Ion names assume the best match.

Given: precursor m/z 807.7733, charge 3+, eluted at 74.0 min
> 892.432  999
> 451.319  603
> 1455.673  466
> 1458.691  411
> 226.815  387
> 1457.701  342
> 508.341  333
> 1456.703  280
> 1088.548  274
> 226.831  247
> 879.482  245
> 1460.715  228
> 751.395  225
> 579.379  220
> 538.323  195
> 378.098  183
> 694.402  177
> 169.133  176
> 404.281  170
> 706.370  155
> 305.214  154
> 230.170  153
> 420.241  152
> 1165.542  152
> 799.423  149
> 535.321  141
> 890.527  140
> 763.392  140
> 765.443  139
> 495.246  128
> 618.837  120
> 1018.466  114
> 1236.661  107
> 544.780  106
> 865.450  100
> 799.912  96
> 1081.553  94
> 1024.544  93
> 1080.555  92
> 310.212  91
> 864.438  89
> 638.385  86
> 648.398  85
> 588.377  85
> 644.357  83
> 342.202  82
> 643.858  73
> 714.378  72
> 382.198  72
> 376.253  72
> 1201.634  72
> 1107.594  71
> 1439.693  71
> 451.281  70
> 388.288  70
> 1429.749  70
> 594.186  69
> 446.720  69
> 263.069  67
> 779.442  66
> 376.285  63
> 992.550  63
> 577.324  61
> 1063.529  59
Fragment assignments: 305.214 -> whole tag, 310.212 -> internal-PVI, 342.202 -> internal-ILD, 376.253 -> b1, 451.319 -> y1, 508.341 -> y2, 538.323 -> internal-PVILD, 577.324 -> b3, 579.379 -> y3, 694.402 -> y4, 706.370 -> b4, 763.392 -> b5, 765.443 -> y5, 864.438 -> a6, 879.482 -> y6, 892.432 -> b6, 1088.548 -> b8, 1107.594 -> y8, 1201.634 -> b9, 1429.749 -> b11
Call: [TMTpro]-ASNQ[Deamidated]GEPVILDINADAGK[TMTpro] (confidence 90%) / [TMTpro]-ASN[Deamidated]QGEPVILDINADAGK[TMTpro] (confidence 10%)
Modifications: a TMTpro tag on the N-terminus, deamidation on Q4 and a TMTpro tag on K18
Elemental formula: C92[13C]14H175N23[15N]4O36
Calculated monoisotopic mass: 2420.3044 Da
Error: -2.6 ppm
Bond coverage: 15 of 17
Precursor neutral mass: 2420.298 Da
Order not fixed by the main ion series: S2-N3, P7-V8

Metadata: For digestion, trypsin was used. Spectra were acquired on Orbitrap Fusion Lumos.